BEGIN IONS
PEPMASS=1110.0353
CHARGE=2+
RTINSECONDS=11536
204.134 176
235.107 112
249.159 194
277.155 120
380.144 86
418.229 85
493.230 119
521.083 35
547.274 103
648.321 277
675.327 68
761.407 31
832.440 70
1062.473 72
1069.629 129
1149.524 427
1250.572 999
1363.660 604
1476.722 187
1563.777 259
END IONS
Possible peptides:
  LYTDYSLLTSDDALTEDVGK (confident, 99%)
PTMs: none | Molecular formula: C97H151N21O38 | Explained intensity: 85% | Backbone bonds with an ion: 12 of 19 | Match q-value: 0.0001 | Protein match: Polyphosphate kinase (ppk, Q88CG4) | Protein positions: 504-523 | Species: Pseudomonas putida | Order not shown by the fragments: L1-Y2, T3-D4, S6-L7, S10-D12, D17-V18, G19-K20
Peak identities: y2+ 204.134; a2+ 249.159; b2+ 277.155; int YTD 380.144; y4+ 418.229; b4+ 493.230; y5+ 547.274; y6+ 648.321; y7+ 761.407; y8+ 832.440; y11+ 1149.524; y12+ 1250.572; y13+ 1363.660; y15+ 1563.777

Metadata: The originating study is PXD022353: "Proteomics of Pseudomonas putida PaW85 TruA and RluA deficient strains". The sample comes from Pseudomonas putida KT2440. The peptides result from digestion with trypsin. The data come from LTQ Orbitrap XL.